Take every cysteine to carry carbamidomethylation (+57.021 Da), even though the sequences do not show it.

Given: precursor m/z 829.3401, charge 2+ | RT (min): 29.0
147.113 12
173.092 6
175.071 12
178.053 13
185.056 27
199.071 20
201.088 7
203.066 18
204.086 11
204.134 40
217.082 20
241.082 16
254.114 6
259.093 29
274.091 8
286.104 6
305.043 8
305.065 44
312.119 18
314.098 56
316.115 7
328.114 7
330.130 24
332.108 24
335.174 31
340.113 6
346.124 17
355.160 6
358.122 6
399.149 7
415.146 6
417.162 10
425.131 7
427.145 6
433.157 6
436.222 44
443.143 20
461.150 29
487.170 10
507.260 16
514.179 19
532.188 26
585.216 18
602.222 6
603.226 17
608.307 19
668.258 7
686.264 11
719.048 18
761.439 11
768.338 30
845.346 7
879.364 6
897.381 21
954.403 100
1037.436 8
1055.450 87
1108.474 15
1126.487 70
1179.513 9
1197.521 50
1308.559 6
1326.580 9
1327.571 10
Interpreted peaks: [(147.113, "y1 +K"), (204.134, "y2 +G"), (335.174, "y3 +M"), (436.222, "y4 +T"), (507.260, "y5 +A"), (608.307, "y6 +T"), (768.338, "y7 +C"), (897.381, "y8 +E"), (954.403, "y9 +G"), (1055.450, "y10 +T"), (1126.487, "y11 +A"), (1197.521, "y12 +A"), (203.066, "b2 +DS"), (332.108, "b3 +E"), (461.150, "b4 +E"), (532.188, "b5 +A"), (603.226, "b6 +A"), (879.364, "y8-H2O"), (1037.436, "y10-H2O"), (1108.474, "y11-H2O"), (1179.513, "y12-H2O"), (1308.559, "y13-H2O"), (185.056, "b2-H2O"), (314.098, "b3-H2O"), (443.143, "b4-H2O"), (514.179, "b5-H2O"), (585.216, "b6-H2O"), (686.264, "b7-H2O"), (175.071, "a2"), (433.157, "a4"), (173.092, "internal AT"), (199.071, "internal SE-H2O"), (201.088, "internal EA"), (217.082, "internal SE"), (241.082, "internal EE-H2O"), (259.093, "internal EE"), (312.119, "internal EEA-H2O"), (328.114, "internal SEE-H2O"), (330.130, "internal EEA"), (346.124, "internal SEE"), (417.162, "internal SEEA")]
Match: DSEEAATGECTATMGK
P(correct): 99%
Molecular formula: C63H104N18O30S2
Calculated monoisotopic mass: 1656.6607 Da
Explained intensity: 82%
Bonds covered: 14 of 15
Organism: Mus musculus
Measured neutral mass: 1656.666 Da
Order not shown by the fragments: D1-S2

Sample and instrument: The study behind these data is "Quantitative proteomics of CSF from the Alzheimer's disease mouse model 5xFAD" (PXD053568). The origin of the sample is Mus musculus. Sample conditions: material: cerebrospinal fluid. Digestion enzyme: trypsin. Recorded with HCD fragmentation (instrument: Q Exactive HF).